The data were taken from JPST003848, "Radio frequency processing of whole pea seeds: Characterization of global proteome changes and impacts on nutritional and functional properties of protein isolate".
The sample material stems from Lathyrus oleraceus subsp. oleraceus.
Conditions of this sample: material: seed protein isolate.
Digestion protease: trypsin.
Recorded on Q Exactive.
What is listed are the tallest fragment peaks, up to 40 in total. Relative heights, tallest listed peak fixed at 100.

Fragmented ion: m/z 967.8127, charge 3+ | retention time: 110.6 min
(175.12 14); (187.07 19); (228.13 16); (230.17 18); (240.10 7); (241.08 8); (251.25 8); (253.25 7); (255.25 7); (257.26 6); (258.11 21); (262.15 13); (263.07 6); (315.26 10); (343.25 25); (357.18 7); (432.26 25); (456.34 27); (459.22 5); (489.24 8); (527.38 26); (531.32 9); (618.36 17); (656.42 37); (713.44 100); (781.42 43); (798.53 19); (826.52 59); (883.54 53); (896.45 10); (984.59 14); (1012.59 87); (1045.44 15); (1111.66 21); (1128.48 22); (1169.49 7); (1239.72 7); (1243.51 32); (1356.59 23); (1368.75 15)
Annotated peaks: 175.12 -> y1 | 262.15 -> y2 | 432.26 -> y4 | 531.32 -> y5 | 618.36 -> y6 | 781.42 -> y7 | 896.45 -> y8 | 1045.44 -> y9 | 343.25 -> b1 | 456.34 -> b2 | 527.38 -> b3 | 656.42 -> b4 | 713.44 -> b5 | 826.52 -> b6 | 883.54 -> b7 | 1012.59 -> b8 | 1111.66 -> b9 | 1239.72 -> b10 | 1368.75 -> b11 | 1128.48 -> y10-CH4SO | 1243.51 -> y11-CH4SO | 1356.59 -> y12-CH4SO | 315.26 -> a1 | 798.53 -> a6 | 984.59 -> a8 | 187.07 -> EG internal | 228.13 -> VQ internal | 240.10 -> QE-H2O internal | 258.11 -> QE internal | 263.07 -> DM[+15.9949] internal | 357.18 -> EVQ internal | 489.24 -> IIDM[+15.9949] internal | 230.17 -> intact tag
Sequence: [+229.1629]-ILAEGIGEVQEIIDM[+15.9949]C[+45.9877]DYSVGLSR
How sure: fairly confident, 90%
Measured neutral mass: 2900.416 Da